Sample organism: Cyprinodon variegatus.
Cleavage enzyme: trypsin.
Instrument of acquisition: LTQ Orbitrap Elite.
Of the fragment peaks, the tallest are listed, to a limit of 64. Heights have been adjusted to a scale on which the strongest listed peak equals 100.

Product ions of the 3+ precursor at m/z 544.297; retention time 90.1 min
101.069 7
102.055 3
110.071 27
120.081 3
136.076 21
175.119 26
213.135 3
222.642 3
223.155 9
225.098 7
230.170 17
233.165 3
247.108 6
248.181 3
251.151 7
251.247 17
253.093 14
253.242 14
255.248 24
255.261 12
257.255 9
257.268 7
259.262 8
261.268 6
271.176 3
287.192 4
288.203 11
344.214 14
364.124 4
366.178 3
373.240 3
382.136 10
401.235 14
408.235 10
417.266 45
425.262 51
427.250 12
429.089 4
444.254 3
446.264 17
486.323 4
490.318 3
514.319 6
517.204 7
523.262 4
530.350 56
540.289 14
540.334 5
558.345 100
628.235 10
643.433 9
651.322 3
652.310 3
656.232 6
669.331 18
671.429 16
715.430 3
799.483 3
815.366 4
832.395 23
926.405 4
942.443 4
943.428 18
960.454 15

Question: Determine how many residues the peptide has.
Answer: Number of residues: 12.

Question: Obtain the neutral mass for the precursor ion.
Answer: 1629.869 Da. Working: subtract the proton mass 1.00728 from the m/z, then multiply by 3.

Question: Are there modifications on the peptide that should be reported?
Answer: Yes, namely a TMT 6/10/11-plex tag on the N-terminus.

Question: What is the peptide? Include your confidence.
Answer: [TMT6plex]-GGTLIQYEDHLR
How sure: 0.99

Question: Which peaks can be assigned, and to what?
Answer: 102.055 = immonium E, 110.071 = immonium H, 136.076 = immonium Y, 175.119 = y1, 213.135 = y3^2, 223.155 = int HL-CO, 225.098 = int DH-CO, 230.170 = tag ion, 251.151 = int HL, 253.093 = int DH, 271.176 = y2-NH3, 287.192 = b1, 288.203 = y2, 344.214 = b2, 364.124 = int EDH-H2O, 366.178 = int DHL, 382.136 = int EDH, 408.235 = y3-NH3, 417.266 = a3, 425.262 = y3, 427.250 = b3-H2O, 523.262 = y4-NH3, 530.350 = a4, 540.289 = y4, 540.334 = b4-H2O, 558.345 = b4, 643.433 = a5, 651.322 = y5-H2O, 652.310 = y5-NH3, 669.331 = y5, 671.429 = b5, 799.483 = b6, 815.366 = y6-NH3, 832.395 = y6, 942.443 = y7-H2O, 943.428 = y7-NH3, 960.454 = y7

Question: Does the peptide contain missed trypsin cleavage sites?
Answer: Missed cleavages: none.

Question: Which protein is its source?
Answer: UTP--glucose-1-phosphate uridylyltransferase (A0A3Q2D5E9), residues 288 to 299 (not unique: other genes encoding it, 1).